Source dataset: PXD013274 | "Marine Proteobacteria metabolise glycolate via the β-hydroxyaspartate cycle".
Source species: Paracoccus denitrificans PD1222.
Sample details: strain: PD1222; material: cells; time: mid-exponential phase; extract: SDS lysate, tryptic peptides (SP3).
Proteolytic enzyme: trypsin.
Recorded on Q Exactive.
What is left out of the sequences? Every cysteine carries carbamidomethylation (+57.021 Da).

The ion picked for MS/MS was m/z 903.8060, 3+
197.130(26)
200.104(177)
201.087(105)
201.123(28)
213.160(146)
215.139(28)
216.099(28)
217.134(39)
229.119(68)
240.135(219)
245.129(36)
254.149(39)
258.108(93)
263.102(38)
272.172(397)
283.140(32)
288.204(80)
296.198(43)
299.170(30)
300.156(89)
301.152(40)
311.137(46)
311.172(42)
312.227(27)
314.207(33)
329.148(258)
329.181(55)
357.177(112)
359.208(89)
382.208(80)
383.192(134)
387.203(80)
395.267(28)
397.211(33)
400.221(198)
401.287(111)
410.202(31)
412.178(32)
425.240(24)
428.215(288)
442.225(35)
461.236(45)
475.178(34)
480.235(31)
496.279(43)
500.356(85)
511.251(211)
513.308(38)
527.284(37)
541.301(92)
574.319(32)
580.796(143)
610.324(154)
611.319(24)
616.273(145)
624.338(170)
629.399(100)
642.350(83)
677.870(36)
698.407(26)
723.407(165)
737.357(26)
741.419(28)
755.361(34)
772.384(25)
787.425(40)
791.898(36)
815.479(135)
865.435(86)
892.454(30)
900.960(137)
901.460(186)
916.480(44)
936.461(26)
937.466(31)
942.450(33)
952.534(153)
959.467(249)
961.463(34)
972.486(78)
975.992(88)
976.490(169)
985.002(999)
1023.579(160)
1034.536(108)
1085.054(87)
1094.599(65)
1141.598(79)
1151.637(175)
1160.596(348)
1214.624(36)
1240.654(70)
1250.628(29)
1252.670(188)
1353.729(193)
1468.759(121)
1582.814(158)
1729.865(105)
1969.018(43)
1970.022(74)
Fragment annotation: 288.20 is y2, 401.29 is y3, 500.36 is y4, 629.40 is y5, 815.48 is y6, 952.53 is y7, 1023.58 is y8, 1094.60 is y9, 1151.64 is y10, 1252.67 is y11, 1353.73 is y12, 1468.76 is y13, 1582.81 is y14, 791.90 is y14²⁺, 1729.87 is y15, 865.44 is y15²⁺, 900.96 is y16²⁺, 936.46 is y17²⁺, 1969.02 is y18, 985.00 is y18²⁺, 1034.54 is y19²⁺, 1085.05 is y20²⁺, 1141.60 is y21²⁺, 200.10 is b3, 329.15 is b4, 428.22 is b5, 541.30 is b6, 642.35 is b7, 741.42 is b8, 892.45 is y16-NH3²⁺, 975.99 is y18-H2O²⁺, 976.49 is y18-NH3²⁺, 311.14 is b4-H2O, 410.20 is b5-H2O, 624.34 is b7-H2O, 723.41 is b8-H2O, 301.15 is a4, 400.22 is a5, 513.31 is a6, 197.13 is int VP, 201.09 is int AE, 201.12 is int TV, 213.16 is int VL, 215.14 is int LT, 229.12 is int EV, 240.14 is int PAA, 258.11 is int GAE, 296.20 is int VLT-H2O, 300.16 is int AEV, 314.21 is int VLT, 357.18 is int GAEV, 387.20 is int PAAF, 616.27 is int PAAFND, 901.46 is y16²⁺ 13C, 1970.02 is y18 13C
Putative IDs: {"AGAEVLTVPAAFNDTTGAAHWEVLLR": "99%"}
Monoisotopic mass: 2708.3922 Da
Precursor mass error: +1.5 ppm
Cleavages seen: 22 of 25
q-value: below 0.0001
Stretches of unproven order: A1-A3, L25-R26